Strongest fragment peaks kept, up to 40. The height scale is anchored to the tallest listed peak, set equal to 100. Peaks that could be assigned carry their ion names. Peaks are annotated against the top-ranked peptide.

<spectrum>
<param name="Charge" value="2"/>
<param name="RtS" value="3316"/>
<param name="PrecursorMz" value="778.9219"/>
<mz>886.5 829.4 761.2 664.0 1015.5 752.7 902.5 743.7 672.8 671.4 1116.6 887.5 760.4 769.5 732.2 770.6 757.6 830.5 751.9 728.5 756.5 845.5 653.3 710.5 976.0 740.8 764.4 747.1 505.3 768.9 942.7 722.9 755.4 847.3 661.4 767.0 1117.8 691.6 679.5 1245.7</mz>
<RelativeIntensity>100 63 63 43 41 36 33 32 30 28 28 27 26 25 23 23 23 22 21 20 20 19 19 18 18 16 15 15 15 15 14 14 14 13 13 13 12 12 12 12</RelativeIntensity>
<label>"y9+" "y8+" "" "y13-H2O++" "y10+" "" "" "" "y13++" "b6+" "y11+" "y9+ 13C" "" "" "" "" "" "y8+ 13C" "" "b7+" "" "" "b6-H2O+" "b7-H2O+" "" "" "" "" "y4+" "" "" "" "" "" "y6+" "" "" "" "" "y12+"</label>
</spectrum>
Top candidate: VLVETEGPAGVAVM[Carbamidomethyl]K (toss-up); or VLVETEGPAGVAVMK[Carbamidomethyl] (long shot)
Observed mass: 1555.829 Da

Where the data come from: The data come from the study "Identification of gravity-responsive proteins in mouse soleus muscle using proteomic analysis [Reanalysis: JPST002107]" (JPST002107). The analysed material came from Mus musculus. Proteins were subjected to digestion with trypsin. The peptide ions were fragmented by CID; the mass spectrometer was LTQ Orbitrap Elite. The fragment scans are low resolution (about ±0.5 m/z).